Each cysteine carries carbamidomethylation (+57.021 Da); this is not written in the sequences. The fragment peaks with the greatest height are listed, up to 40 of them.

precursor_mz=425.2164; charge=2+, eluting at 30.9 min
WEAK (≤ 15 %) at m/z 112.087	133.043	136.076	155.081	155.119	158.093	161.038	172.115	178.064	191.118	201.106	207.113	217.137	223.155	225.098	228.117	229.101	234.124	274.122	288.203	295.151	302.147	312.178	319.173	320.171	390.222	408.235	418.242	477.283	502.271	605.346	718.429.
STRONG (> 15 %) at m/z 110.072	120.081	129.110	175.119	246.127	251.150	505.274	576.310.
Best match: CIASVGSR
P(correct): 99%
Also possible: none close
Formula: C33H60N12O12S
Error: +1.0 ppm
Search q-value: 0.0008
Source protein: AP-2 complex subunit alpha-2 (AP2A2, O94973)
Taxon: Homo sapiens
Measured neutral mass: 848.418 Da
Fragment ions: 112.087 = immonium R-NH3 | 133.043 = a1 | 158.093 = y1-NH3 | 175.119 = y1 | 246.127 = a2 | 274.122 = b2 | 302.147 = y3-NH3 | 319.173 = y3 | 418.242 = y4 | 505.274 = y5 | 576.310 = y6

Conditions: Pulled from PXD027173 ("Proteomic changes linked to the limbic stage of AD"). Sample from Homo sapiens. Conditions of this sample: material: brain tissue, entorhinal cortex; clinical group: Alzheimer's disease (Braak stage III-IV); extract: NAS-d3 chemical acetylation, unenriched peptides (global proteome and acetylome). The protease here was trypsin. The measurements used Q Exactive HF as the mass spectrometer and HCD for fragmentation.